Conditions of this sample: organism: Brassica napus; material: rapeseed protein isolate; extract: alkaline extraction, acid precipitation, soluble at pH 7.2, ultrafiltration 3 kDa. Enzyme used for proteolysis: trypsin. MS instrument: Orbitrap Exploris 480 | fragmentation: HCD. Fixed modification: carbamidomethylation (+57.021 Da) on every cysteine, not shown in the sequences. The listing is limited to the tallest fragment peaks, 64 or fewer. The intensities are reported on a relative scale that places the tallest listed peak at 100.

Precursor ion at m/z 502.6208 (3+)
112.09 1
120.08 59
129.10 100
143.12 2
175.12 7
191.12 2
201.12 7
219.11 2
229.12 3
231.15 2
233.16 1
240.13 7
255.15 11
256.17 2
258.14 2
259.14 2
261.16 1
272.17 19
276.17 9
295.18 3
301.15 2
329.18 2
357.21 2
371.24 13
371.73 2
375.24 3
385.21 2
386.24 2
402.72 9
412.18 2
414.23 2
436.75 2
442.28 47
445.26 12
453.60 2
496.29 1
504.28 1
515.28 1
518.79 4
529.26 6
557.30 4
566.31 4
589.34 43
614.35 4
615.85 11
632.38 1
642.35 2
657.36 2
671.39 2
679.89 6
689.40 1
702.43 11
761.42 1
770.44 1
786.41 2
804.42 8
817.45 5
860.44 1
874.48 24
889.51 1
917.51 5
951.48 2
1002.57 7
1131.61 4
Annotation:
* 175.12 = y1 +R
* 272.17 = y2 +P
* 371.24 = y3 +V
* 442.28 = y4 +A
* 589.34 = y5 +F
* 295.18 = y5++
* 702.43 = y6 +I
* 817.45 = y7 +D
* 874.48 = y8 +G
* 1002.57 = y9 +K
* 1131.61 = y10 +E
* 566.31 = y10++
* 615.85 = y11++ +V
* 679.89 = y12++ +K
* 453.60 = y12+++
* 276.17 = b2 +FK
* 375.24 = b3 +V
* 504.28 = b4 +E
* 632.38 = b5 +K
* 689.40 = b6 +G
* 804.42 = b7 +D
* 402.72 = b7++
* 917.51 = b8 +I
* 255.15 = y2-NH3
* 557.30 = y10-H2O++
* 259.14 = b2-NH3
* 671.39 = b6-H2O
* 786.41 = b7-H2O
* 889.51 = a8
* 191.12 = internal FA-CO
* 201.12 = internal VE-CO
* 219.11 = internal FA
* 229.12 = internal VE
* 233.16 = internal IF-CO
* 240.13 = internal EK-H2O
* 258.14 = internal EK
* 261.16 = internal IF
* 301.15 = internal KGD
* 357.21 = internal KVE
* 414.23 = internal VEKG
* 112.09 = R-NH3 immonium
* 120.08 = F immonium
Candidate sequences:
1. FKVEKGDIFAVPR - 99%
Modifications: none; Chemical formula: C71H112N18O18; Error: +0.2 ppm; Matched intensity: 70%; Backbone bonds with an ion: 12 of 12; Measured neutral mass: 1504.841 Da; Residues the ladder does not order: none